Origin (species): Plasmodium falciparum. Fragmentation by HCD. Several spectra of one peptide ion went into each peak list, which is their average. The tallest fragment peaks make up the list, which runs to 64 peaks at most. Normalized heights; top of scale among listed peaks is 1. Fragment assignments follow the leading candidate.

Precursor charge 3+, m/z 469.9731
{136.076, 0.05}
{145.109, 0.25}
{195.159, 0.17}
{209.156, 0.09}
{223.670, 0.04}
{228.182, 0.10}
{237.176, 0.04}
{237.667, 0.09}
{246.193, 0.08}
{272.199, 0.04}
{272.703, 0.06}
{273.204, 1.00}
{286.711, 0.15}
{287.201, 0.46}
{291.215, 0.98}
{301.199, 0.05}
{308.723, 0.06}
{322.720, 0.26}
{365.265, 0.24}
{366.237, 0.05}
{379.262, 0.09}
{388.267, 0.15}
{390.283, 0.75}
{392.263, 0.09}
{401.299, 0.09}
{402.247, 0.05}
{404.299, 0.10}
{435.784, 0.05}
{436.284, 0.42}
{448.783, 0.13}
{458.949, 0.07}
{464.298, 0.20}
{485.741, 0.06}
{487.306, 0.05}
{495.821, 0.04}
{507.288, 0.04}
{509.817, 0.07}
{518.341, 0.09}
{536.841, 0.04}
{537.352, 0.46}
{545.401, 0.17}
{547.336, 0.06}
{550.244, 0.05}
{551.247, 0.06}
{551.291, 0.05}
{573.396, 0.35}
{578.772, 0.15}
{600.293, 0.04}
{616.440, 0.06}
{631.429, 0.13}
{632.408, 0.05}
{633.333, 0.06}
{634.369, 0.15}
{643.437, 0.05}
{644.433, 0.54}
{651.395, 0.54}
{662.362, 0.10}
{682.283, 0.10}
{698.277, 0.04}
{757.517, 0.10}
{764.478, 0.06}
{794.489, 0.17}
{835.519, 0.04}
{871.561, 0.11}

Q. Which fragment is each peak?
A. 145.109 (whole tag), 209.156 (b1 2+), 237.667 (b2 2+), 273.204 (y1-H2O), 287.201 (b3 2+), 291.215 (y1), 322.720 (b4 2+), 379.262 (b5 2+), 390.283 (y2), 436.284 (b6 2+), 464.298 (prec-NH3 3+), 509.817 (b7 2+), 537.352 (y3), 545.401 (a3), 573.396 (b3), 616.440 (a4), 634.369 (y4-NH3), 644.433 (b4), 651.395 (y4), 757.517 (b5), 764.478 (y5), 835.519 (y6), 871.561 (b6)

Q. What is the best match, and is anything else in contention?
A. [iTRAQ4plex]-K[iTRAQ4plex]GVAINFVK[iTRAQ4plex] 0.99

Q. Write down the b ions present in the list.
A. b1, b2, b3, b4, b5, b6 and b7.

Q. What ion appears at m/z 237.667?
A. At m/z 237.667: b2 2+, corresponding to the first 2 residues (KG), charge 2+.

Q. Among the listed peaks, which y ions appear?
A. y1, y2, y3, y4, y5 and y6.